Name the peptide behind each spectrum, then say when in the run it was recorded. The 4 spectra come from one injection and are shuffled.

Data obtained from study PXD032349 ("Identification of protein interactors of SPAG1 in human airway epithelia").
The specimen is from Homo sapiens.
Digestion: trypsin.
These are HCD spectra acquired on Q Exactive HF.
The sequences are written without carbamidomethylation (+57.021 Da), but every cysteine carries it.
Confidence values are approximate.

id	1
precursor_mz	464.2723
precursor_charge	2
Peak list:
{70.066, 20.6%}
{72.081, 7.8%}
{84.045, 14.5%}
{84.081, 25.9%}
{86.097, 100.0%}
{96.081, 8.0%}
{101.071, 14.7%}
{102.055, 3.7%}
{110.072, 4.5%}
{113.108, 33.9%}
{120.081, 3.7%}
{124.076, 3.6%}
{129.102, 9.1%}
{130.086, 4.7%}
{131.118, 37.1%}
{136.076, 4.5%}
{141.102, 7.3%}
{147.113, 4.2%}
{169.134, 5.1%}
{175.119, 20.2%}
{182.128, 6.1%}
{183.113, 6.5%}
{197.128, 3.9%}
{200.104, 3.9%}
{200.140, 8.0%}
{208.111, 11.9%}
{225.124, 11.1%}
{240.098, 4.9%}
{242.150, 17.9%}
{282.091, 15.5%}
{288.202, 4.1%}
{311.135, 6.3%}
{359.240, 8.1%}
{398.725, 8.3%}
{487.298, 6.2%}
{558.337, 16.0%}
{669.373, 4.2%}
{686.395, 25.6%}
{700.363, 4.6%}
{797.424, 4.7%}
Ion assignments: 84.045 imm(Q-NH3), 86.097 imm(L/I), 101.071 imm(Q), 175.119 y1, 200.104 int QA, 225.124 b2-NH3, 242.150 b2, 288.202 y2, 359.240 y3, 487.298 y4, 558.337 y5, 669.373 y6-NH3, 686.395 y6, 797.424 y7-NH3
Sequence: LQQAQALR
Probability correct: 99%
Eluted at 11.6 min

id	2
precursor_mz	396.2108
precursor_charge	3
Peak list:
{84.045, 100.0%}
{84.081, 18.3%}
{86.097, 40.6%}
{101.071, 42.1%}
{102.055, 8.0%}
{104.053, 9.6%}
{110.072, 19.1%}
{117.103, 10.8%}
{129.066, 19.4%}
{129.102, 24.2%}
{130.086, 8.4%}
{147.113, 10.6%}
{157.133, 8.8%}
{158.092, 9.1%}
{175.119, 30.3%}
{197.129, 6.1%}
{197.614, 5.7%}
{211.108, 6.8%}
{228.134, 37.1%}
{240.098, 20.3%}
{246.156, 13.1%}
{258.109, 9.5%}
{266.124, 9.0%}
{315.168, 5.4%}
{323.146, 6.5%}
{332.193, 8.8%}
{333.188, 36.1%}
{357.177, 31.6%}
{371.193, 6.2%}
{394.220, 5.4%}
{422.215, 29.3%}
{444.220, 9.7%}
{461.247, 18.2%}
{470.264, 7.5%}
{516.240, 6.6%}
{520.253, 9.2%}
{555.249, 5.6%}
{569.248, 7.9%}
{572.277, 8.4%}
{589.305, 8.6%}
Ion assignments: 84.045 imm(E-H2O), 86.097 imm(L/I), 101.071 imm(Q), 102.055 imm(E), 158.092 y1-NH3, 175.119 y1, 211.108 b2-NH3, 228.134 b2, 246.156 y2, 333.188 y3, 357.177 b3, 371.193 int QEL, 444.220 y4-NH3, 461.247 y4, 470.264 b4, 572.277 y5-NH3, 589.305 y5
Sequence: VQELQQQSAR
Probability correct: 99%
Eluted at 10.2 min

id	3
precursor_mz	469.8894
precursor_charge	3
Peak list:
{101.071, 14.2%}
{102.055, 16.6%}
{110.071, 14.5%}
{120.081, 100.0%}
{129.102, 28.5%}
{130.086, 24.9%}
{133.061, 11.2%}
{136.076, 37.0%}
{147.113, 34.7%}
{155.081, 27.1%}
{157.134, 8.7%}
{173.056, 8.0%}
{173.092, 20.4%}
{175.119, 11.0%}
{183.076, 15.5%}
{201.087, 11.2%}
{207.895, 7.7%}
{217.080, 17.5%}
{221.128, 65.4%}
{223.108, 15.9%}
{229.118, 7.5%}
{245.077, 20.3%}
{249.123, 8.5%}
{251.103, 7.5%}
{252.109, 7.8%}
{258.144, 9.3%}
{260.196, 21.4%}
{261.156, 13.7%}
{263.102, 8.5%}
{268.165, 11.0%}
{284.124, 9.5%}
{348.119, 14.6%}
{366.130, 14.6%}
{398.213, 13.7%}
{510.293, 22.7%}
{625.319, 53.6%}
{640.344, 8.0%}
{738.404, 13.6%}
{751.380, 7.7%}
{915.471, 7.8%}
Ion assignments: 101.071 imm(Q), 102.055 imm(E), 110.071 imm(H), 120.081 imm(F), 129.102 y1-H2O, 130.086 y1-NH3, 147.113 y1, 221.128 a2, 249.123 b2, 261.156 y2, 398.213 y3, 640.344 y5, 751.380 y6-NH3, 915.471 y7
Sequence: TFDEFQELHNK
Probability correct: 99%
Eluted at 25.6 min

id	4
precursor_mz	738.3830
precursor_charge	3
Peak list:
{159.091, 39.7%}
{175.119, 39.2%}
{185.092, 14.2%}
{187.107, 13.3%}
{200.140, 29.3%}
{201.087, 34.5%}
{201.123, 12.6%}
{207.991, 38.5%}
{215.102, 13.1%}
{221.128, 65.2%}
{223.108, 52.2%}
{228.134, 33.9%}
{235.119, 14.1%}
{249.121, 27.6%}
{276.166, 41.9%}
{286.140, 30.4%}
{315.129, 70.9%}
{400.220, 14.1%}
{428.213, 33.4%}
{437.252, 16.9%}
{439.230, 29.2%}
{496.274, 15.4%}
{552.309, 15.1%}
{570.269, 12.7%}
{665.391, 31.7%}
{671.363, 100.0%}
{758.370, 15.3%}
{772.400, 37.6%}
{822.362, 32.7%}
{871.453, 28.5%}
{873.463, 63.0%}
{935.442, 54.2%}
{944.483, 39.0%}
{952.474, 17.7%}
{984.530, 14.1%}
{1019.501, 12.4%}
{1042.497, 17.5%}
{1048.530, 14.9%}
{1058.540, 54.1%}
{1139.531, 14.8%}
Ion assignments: 175.119 y1, 400.220 int TLNA, 437.252 y3, 439.230 b4, 552.309 b5, 665.391 b6, 671.363 y5, 772.400 y6, 873.463 y7, 944.483 y8, 1058.540 y9
Sequence: TSLHLLM[Oxidation]ETLNATTPHYVR
Probability correct: 99%
Eluted at 38.8 min